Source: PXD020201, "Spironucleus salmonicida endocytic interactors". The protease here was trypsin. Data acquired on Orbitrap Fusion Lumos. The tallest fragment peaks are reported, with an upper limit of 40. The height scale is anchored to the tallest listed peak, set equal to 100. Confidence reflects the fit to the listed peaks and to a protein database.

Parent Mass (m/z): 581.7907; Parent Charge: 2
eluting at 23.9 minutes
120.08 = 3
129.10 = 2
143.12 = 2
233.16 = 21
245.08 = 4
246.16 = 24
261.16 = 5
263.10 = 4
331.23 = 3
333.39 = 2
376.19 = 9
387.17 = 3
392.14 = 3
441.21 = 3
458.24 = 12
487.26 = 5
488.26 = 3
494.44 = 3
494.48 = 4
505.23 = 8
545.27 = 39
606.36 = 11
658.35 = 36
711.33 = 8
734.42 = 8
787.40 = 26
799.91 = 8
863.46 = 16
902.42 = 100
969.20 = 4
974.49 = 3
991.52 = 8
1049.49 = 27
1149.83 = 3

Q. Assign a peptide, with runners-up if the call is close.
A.
* IFDEISPDAR, 99%

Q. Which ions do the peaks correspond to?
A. y8 at 902.42, y5 at 545.27, y6 at 658.35, y9 at 1049.49, y7 at 787.40, y2 at 246.16, a2 at 233.16, y4 at 458.24, b3 at 376.19, b4 at 505.23, b2 at 261.16, int. DE at 245.08, int. FD at 263.10, immonium F at 120.08, int. FDE at 392.14, y4-NH3 at 441.21
Likely co-fragmented peptide: GLQEQFQIAK/2 at m/z 581.32, with y3 at 331.23, y5 at 606.36, y6 at 734.42, y7 at 863.46, y8 at 991.52